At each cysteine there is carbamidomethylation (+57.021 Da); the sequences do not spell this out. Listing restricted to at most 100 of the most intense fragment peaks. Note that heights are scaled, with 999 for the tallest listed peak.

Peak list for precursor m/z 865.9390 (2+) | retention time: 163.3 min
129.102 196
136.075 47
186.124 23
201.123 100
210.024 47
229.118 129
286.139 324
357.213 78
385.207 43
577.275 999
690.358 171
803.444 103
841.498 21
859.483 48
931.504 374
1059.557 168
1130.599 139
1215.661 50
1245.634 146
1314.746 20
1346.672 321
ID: DLGVTDAQGALIPAM(+15.99)SR
Confidence in the match: 0.75
Runners-up: DLGVTDAQGALIPSMSR, probability 0.15
More than one sequence is compatible with the scan.
Observed mass: 1729.863 Da
Labelled peaks (best match):
| m/z | ion |
|---|---|
| 577.28 | y5 |
| 690.36 | y6 |
| 803.44 | y7 |
| 931.50 | y9 |
| 1059.56 | y10 |
| 1130.60 | y11 |
| 1245.63 | y12 |
| 1346.67 | y13 |
| 229.12 | b2 |
| 286.14 | b3 |
| 385.21 | b4 |
| 201.12 | a2 |
| 357.21 | a4 |

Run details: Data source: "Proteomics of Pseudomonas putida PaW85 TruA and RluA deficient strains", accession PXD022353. Sample source (organism): Pseudomonas putida KT2440. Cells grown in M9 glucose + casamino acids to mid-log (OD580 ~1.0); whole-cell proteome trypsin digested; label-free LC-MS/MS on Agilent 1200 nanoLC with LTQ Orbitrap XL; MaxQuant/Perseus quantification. Experimental condition: strain: PaW85 (KT2440 isogenic); material: whole cells; genotype: rluA deletion; medium: M9 glucose + casamino acids; time: mid-log phase. Protease used: trypsin. Instrument: LTQ Orbitrap XL.